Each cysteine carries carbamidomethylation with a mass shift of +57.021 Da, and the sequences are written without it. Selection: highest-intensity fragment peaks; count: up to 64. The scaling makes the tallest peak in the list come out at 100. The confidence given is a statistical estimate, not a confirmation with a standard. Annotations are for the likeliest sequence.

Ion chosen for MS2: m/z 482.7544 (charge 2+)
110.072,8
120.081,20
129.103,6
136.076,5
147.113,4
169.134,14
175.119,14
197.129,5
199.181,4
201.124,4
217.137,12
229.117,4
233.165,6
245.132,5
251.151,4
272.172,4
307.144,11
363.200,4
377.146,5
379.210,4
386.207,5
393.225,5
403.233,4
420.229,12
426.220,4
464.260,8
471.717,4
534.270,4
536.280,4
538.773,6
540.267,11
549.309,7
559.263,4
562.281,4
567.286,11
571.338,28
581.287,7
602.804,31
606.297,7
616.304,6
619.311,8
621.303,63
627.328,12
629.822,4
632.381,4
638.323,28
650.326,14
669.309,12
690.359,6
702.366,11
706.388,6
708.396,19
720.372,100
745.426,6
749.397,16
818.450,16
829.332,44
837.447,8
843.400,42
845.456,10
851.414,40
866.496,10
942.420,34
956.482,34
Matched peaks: 175.119 = y1; 403.233 = y3; 534.270 = y4; 621.303 = y5; 720.372 = y6; 851.414 = y7; 245.132 = b2; 386.207 = y3-NH3; 702.366 = y6-H2O; 217.137 = a2
Best candidate: LMVSMLDR
ID confidence: 99%
Calculated monoisotopic mass: 963.4882 Da
Explained intensity: 30%
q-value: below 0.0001
Probable second peptide in the scan: ILQHLSEYAFAR [z=3] - 393.225 = y3; 464.260 = y4; 627.328 = y5; 843.400 = y7; 956.482 = y8

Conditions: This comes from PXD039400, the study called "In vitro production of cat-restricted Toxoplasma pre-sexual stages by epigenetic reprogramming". Species listed for the study: Homo sapiens and Toxoplasma gondii RH. Conditions of this sample: strain: RH AP2XII-1 mAID / AP2XI-2 mAID; material: infected human foreskin fibroblast cells; genotype: AP2XII-1 and AP2XI-2 conditional double knockdown (auxin-inducible degron); treatment: indole-3-acetic acid (AP2 depletion); time: 48 h; medium: DMEM with 10% fetal bovine serum. Digestion enzyme: trypsin. MS used: Q Exactive HF.